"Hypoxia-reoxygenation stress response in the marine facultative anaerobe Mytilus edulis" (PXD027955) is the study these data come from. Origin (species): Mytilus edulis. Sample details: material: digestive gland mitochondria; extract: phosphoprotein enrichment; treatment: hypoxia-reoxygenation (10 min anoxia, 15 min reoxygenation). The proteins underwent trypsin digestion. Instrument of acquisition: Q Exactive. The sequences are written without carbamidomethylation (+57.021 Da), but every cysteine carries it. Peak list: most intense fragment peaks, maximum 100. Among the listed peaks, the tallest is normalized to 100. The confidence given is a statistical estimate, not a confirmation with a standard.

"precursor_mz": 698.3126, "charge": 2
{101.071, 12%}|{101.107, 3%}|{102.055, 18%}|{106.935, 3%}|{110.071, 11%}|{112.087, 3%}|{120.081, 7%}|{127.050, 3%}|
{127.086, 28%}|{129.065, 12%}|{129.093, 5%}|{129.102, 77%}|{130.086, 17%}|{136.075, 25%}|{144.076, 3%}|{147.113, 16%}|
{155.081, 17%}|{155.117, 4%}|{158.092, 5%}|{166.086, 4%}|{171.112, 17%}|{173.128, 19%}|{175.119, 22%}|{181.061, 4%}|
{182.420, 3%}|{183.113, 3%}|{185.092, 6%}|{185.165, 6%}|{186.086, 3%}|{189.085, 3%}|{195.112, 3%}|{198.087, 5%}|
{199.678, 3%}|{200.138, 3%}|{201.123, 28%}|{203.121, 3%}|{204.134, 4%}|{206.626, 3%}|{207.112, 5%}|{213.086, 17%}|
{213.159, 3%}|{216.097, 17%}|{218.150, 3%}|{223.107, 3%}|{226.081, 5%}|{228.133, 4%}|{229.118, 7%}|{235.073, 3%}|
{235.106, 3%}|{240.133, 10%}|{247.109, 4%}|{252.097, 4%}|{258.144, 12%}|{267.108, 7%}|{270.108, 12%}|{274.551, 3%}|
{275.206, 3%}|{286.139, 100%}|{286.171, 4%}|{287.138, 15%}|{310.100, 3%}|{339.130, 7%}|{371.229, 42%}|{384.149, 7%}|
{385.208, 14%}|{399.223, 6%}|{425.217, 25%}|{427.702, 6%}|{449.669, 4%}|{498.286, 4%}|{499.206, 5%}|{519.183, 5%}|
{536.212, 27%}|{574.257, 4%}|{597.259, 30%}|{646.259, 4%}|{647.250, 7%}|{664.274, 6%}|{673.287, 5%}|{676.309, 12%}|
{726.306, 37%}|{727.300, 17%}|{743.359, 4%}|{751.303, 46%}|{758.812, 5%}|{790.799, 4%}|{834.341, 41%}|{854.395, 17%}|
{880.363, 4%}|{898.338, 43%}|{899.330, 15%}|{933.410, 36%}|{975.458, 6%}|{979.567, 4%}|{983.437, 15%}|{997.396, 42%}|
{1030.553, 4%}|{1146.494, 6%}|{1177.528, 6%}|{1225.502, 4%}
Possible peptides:
* LGDIVM[+15.9949]SQCNDK (confident, 99%)
Modifications: oxidation on M6
Calculated monoisotopic mass: 1394.6170 Da
Share of listed intensity explained: 48%
Assignments:
immonium Q: 101.071
immonium K: 101.107
y1-18: 129.102
y1-17: 130.086
y1: 147.113
b2: 171.112
a3: 258.144
b3: 286.139
a4: 371.229
int(GDIV): 385.208
b4: 399.223
y7^2: 449.669
b5: 498.286
y8^2: 499.206
y4-17: 519.183
y4: 536.212
y5-18: 646.259
y5-17: 647.250
y5: 664.274
y6: 751.303
y7-64: 834.341
y7: 898.338
y8-64: 933.410
y8: 997.396
y10: 1225.502